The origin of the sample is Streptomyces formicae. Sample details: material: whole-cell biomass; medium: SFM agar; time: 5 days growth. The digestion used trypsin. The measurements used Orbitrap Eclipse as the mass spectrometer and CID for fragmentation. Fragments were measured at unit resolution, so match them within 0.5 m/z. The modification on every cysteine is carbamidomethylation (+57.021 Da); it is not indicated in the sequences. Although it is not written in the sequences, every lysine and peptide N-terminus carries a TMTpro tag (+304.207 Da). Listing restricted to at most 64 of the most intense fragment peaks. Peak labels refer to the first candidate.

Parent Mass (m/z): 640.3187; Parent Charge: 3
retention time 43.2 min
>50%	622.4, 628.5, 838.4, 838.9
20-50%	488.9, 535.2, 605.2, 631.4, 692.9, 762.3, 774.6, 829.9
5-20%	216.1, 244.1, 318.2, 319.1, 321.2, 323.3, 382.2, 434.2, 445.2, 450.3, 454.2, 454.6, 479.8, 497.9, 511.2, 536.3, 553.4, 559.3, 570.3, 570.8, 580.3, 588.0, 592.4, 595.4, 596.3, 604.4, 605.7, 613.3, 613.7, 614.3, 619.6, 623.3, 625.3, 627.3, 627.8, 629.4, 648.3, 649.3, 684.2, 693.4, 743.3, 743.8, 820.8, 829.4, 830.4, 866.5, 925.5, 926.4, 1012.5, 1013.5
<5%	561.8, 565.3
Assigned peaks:
y4: 434.2
y5 +T: 535.2
y6 +L: 648.3
y7 +N: 762.3
y8 +Y: 925.5
y9 +S: 1012.5
y12 2+ +SGS: 622.4
b11 2+: 692.9
b12 2+ +T: 743.3
y12-H2O 2+: 613.3
b8-H2O 2+: 488.9
b10-H2O 2+: 627.3
y8-H2O 2+ or b7 2+: 454.2
b8 2+ or y9-H2O 2+: 497.9
y5 13C: 536.3
y6 13C: 649.3
y8 13C: 926.4
y9 13C: 1013.5
Likeliest peptide: GSVQSGSSYNLTDSGR, confident
Modified residues: only the fixed ones | Share of listed intensity explained: 32% | Bonds covered: 7 of 15 | Protein match: Neutral metalloproteinase (KY5_5586c, A0A291QGJ2) | Protein positions: 242-257 | Species: Streptomyces formicae | Order taken from the database: G1-Q4, S5-S7, D13-R16